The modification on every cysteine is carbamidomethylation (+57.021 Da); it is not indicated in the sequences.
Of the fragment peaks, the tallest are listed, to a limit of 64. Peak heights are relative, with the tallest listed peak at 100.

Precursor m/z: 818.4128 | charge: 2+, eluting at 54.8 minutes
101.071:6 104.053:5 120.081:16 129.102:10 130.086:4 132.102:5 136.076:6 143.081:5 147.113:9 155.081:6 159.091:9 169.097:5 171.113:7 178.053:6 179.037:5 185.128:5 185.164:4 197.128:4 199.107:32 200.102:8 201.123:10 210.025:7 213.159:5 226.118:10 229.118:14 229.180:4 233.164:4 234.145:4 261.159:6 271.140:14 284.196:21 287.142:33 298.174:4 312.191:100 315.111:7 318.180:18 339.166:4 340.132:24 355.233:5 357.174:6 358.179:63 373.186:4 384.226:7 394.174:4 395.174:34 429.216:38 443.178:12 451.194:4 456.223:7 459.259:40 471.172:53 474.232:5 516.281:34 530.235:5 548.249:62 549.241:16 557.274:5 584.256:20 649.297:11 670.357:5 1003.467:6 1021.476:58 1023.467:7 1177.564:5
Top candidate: [Acetyl]-GVLFGVPGAFTPGCSK
Confidence: 99%
Precursor error: -1.0 ppm
Precursor neutral mass: 1634.811 Da
Residues whose order the peaks leave open: G1-V2, P7-F10
Assigned peaks: 120.08: imm F, 129.10: y1-H2O, 130.09: y1-NH3, 147.11: y1, 155.08: int PG, 171.11: a2, 185.16: int VL-CO, 197.13: int VP, 199.11: b2, 213.16: int VL, 226.12: int PGA, 233.16: int LF-CO, 234.15: y2, 261.16: int LF, 284.20: a3, 312.19: b3, 315.11: int PGC, 318.18: int LFG, 373.19: int PGAF, 394.17: y3, 451.19: y4, 459.26: b4, 474.23: int PGAFT, 516.28: b5, 530.24: y5-H2O, 548.25: y5, 649.30: y6, 1003.47: y10-H2O, 1021.48: y10, 1177.56: y12

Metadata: Species sampled: Homo sapiens. Sample details: run type: fraction series; material: post-mortem brain tissue; clinical group: dementia; fraction: ERLIC fraction 05. Digestion was done with trypsin. Which fragmentation method? HCD.